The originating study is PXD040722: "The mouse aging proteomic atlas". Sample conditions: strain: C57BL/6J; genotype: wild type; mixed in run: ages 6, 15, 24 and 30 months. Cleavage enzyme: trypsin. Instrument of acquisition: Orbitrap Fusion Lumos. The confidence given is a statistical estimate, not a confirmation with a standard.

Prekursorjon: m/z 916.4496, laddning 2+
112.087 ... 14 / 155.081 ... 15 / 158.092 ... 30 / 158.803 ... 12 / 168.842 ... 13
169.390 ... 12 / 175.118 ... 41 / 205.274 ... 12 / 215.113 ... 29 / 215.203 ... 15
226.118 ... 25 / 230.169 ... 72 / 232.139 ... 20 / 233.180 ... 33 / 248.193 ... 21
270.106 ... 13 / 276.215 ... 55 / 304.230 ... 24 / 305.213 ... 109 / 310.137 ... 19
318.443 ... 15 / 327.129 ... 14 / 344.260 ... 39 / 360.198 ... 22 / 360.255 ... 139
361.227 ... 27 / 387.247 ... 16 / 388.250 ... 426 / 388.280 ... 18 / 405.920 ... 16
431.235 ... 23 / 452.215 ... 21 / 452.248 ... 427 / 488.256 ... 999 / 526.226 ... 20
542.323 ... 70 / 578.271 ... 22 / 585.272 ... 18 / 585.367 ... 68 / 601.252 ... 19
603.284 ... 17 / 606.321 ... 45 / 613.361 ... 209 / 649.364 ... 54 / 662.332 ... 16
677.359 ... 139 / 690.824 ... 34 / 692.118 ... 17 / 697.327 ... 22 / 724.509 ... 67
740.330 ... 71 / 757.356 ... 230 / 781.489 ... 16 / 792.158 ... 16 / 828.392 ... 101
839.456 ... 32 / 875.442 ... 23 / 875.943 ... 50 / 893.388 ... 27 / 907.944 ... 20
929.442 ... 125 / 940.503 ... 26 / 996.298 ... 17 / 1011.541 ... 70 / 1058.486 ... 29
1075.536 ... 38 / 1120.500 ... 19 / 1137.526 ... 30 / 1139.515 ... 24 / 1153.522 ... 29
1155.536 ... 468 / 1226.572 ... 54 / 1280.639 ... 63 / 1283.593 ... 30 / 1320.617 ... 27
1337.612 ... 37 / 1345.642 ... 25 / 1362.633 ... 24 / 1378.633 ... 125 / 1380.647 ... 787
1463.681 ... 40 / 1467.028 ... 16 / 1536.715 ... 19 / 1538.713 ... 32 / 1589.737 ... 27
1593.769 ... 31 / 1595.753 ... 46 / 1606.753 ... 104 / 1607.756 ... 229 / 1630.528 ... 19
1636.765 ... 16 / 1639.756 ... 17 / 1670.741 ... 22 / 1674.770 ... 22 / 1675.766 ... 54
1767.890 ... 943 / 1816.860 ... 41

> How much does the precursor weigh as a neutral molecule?
1830.885 Da, the result of (m/z minus 1.00728) times 2.

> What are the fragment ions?
175.118 = y1; 232.139 = y2; 360.198 = y4; 431.235 = y5; 488.256 = y6; 603.284 = y7; 757.356 = y9; 828.392 = y10; 929.442 = y11; 1058.486 = y12; 1155.536 = y13; 578.271 = y13(2+); 1226.572 = y14; 1283.593 = y15; 1380.647 = y16; 690.824 = y16(2+); 452.248 = b1; 606.321 = b3; 677.359 = b4; 1075.536 = b8; 158.092 = y1-NH3; 215.113 = y2-NH3; 585.272 = y7-H2O; 740.330 = y9-NH3; 1137.526 = y13-H2O; 1362.633 = y16-H2O; 542.323 = b3-CH4SO; 613.361 = b4-CH4SO; 839.456 = b6-CH4SO; 940.503 = b7-CH4SO; 1011.541 = b8-CH4SO; 1280.639 = b11-CH4SO; 1593.769 = b16-CH4SO; 1639.756 = b16-H2O; 649.364 = a4; 155.081 = internal PG; 226.118 = internal PGA; 270.106 = internal PGD; 327.129 = internal PGDG; 452.215 = internal PGAPE; 112.087 = imm(R-NH3); 305.213 = cleaved tag

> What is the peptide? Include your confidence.
[TMTpro]-M[Oxidation]PGAPETAPGDGAGAGR (prob. 0.99)

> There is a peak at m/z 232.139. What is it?
The signal at m/z 232.139 is annotated y2: the last 2 residues (GR), charge 1+.

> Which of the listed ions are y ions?
y1, y2, y4, y5, y6, y7, y9, y10, y11, y12, y13, y14, y15 and y16.

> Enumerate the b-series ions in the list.
b1, b3, b4 and b8.